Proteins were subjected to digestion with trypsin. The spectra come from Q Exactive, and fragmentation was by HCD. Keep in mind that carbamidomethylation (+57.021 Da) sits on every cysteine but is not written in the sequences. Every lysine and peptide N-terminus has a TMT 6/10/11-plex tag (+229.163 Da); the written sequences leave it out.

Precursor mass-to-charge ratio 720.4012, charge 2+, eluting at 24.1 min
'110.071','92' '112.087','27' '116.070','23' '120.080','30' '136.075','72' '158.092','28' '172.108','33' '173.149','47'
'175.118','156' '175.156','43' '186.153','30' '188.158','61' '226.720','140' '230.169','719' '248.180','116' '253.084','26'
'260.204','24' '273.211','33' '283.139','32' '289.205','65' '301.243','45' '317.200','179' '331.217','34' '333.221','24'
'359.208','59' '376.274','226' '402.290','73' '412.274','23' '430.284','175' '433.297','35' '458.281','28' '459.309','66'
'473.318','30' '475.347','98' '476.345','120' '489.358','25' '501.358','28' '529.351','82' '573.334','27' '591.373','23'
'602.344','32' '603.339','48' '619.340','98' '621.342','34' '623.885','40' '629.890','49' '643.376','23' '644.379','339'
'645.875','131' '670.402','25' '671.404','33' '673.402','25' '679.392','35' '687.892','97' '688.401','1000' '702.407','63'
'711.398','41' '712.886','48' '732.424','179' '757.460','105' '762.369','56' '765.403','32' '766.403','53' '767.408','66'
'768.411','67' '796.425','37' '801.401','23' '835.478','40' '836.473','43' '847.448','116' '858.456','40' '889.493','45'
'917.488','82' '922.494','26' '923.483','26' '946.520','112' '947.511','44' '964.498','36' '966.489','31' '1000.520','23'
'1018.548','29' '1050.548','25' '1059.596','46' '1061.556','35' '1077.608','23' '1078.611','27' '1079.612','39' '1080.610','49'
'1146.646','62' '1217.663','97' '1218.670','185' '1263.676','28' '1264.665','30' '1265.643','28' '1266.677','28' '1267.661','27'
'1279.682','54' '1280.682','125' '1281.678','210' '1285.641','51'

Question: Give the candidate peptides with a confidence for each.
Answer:
#1 SIVDLCM[+15.9949]K [99%]

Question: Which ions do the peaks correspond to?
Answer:
ion	m/z
whole tag	230.169
a(1)	289.205
b(1)	317.200
y(1)	376.274
a(2)	402.290
b(2)-H2O	412.274
b(2)	430.284
y(2)-CH4SO	459.309
a(3)	501.358
b(3)	529.351
y(3)-CH4SO	619.340
b(4)	644.379
prec-CH4SO++	688.401
prec-H2O++	711.398
y(4)-CH4SO	732.424
b(5)	757.460
y(4)	796.425
y(5)-CH4SO	847.448
a(6)	889.493
b(6)	917.488
y(6)-CH4SO	946.520
y(6)-CH4SO M+1	947.511
b(7)-CH4SO	1000.520
y(7)-CH4SO	1059.596

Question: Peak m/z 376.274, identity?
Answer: The m/z 376.274 peak is y(1), meaning the last residue (K), charge 1+.

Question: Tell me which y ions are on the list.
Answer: y1 and y4.

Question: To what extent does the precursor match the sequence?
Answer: Theoretical m/z 720.4038; mass error -3.5 ppm.